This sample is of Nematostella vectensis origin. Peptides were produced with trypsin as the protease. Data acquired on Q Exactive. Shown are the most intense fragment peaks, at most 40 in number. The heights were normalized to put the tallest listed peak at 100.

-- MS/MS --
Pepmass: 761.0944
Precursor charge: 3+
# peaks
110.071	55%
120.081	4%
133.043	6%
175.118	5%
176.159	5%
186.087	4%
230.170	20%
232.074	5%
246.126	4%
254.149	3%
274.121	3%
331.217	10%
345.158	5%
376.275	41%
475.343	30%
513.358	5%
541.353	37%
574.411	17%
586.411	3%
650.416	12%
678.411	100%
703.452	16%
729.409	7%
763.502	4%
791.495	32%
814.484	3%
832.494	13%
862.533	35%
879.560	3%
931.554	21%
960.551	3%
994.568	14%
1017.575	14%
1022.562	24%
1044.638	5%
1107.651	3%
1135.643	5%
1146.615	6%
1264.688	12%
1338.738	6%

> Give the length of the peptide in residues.
Number of residues: 16.

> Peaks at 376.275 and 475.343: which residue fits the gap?
Delta = 99.068; match: valine (V) (residue mass 99.068).

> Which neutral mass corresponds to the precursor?
Take the m/z, subtract 1.00728, multiply what remains by 3, and you get 2280.261 Da.

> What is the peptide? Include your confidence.
1. [TMT6plex]-TPLHIAC[Carbamidomethyl]LEGQEEVVK[TMT6plex] (firm)

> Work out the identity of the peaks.
110.071 = Imm-H, 133.043 = Imm-C(cam), 186.087 = int(GQ), 230.170 = whole tag, 232.074 = int(AC[Carbamidomethyl]), 246.126 = int(C[Carbamidomethyl]L-CO), 274.121 = int(C[Carbamidomethyl]L), 331.217 = b1, 345.158 = int(IAC[Carbamidomethyl]), 376.275 = y1, 475.343 = y2, 513.358 = a3, 541.353 = b3, 574.411 = y3, 650.416 = a4, 678.411 = b4, 703.452 = y4, 763.502 = a5, 791.495 = b5, 814.484 = y5-H2O, 832.494 = y5, 862.533 = b6, 960.551 = y6, 994.568 = a7, 1017.575 = y7, 1022.562 = b7, 1107.651 = a8, 1135.643 = b8, 1146.615 = y8, 1264.688 = b9

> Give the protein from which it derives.
asparaginase (NEMVEDRAFT_v1g10699, A7SXJ3), residues 318 to 333.

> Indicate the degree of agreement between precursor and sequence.
Computed m/z 761.0924, giving +2.6 ppm error.

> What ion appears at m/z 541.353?
m/z: 541.353 | Ion: b3 | Description: the first 3 residues (TPL), charge 1+